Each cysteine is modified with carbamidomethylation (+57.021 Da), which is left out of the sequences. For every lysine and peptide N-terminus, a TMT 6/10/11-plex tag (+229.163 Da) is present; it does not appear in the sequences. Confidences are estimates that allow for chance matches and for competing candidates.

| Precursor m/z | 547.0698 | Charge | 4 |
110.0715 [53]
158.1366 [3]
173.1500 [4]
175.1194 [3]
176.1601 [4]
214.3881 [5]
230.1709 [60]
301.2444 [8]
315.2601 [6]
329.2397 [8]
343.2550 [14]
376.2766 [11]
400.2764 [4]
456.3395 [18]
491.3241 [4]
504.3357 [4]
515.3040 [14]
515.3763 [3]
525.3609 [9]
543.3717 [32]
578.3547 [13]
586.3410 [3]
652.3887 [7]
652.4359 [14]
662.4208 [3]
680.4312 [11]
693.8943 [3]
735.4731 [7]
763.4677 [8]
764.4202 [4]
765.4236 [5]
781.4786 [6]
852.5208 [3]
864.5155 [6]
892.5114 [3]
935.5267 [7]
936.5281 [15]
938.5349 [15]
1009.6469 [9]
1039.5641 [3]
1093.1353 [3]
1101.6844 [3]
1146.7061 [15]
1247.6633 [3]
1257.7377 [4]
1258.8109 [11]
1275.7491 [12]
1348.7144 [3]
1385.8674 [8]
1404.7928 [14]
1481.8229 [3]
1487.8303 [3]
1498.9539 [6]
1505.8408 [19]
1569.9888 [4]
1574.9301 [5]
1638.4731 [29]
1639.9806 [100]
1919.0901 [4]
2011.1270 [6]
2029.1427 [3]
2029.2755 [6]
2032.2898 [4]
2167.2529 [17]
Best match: ILSHTEEHKKFE
Conf.: almost certain, 99%
Competing matches: n/a
Mods: only the fixed ones | Precursor error: -0.5 ppm | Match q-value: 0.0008 | Source protein: Very-long-chain (3R)-3-hydroxyacyl-CoA dehydratase 2 (HACD2, Q6Y1H2) | Taxon: Homo sapiens
Peak labels: cleaved tag 230.1709, imm H 110.0715, b3 543.3717, y8 1505.8408, b2 456.3395, y5 1146.7061, y7 1404.7928, b1 343.2550, a4 652.4359, y6 1275.7491, b4 680.4312, y4 1009.6469, b3-H2O 525.3609, b5-H2O 763.4677, y3 652.3887, a1 315.2601, b5 781.4786, y6-H2O 1257.7377, b6-H2O 892.5114, a3 515.3763, b7 1039.5641, b4-H2O 662.4208, y8-H2O 1487.8303, p^2 1093.1353, y7-H2O^2 693.8943

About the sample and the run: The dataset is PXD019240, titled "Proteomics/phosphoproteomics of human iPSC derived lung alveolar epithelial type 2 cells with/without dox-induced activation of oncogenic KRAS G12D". The specimen is from Homo sapiens. The digest was prepared with trypsin. Instrument | Q Exactive HF-X. Multiply charged fragments may be listed at their singly charged m/z, since the data were charge-deconvoluted.